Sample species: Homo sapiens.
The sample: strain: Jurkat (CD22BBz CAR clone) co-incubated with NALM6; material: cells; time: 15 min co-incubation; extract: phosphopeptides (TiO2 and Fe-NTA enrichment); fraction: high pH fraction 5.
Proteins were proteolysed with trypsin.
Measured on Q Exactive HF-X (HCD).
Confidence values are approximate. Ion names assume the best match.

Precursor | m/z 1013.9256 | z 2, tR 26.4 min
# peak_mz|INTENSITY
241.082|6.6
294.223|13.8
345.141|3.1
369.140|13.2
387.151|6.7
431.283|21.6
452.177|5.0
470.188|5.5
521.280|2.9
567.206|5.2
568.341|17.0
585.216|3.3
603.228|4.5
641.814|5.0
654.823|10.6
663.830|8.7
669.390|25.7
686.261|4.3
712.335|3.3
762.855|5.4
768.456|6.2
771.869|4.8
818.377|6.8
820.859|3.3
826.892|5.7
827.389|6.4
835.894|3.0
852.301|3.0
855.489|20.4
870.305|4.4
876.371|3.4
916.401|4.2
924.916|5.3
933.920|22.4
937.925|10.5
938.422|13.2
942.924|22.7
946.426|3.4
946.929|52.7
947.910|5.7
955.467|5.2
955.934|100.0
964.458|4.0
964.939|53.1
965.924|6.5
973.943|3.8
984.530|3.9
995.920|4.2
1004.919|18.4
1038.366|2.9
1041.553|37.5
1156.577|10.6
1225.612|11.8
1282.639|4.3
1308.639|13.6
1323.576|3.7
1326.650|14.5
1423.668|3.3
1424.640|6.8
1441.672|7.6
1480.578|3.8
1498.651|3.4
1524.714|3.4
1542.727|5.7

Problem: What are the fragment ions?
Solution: 241.082: b2-18, 294.223: y2, 345.141: int(QTD), 369.140: b3-18, 387.151: b3, 431.283: y3, 470.188: b4-18, 521.280: y9^2, 568.341: y4, 585.216: b5-18, 603.228: b5, 663.830: y12-98^2, 669.390: y5, 686.261: b6-18, 768.456: y6, 771.869: y14-98^2, 820.859: y14^2, 835.894: y15-98^2, 855.489: y7, 876.371: y15-17^2, 964.939: precursor-98^2, 984.530: y8, 1004.919: precursor-18^2, 1041.553: y9, 1156.577: y10, 1225.612: y11-98, 1323.576: y11, 1326.650: y12-98, 1424.640: y12, 1441.672: y13-98, 1542.727: y14-98

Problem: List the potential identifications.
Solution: EEQTDTS(+79.97)DGESVTHHIR(+6.02) (prob. 90%); or EEQTDT(+79.97)SDGESVTHHIR(+6.02) (prob. 5%)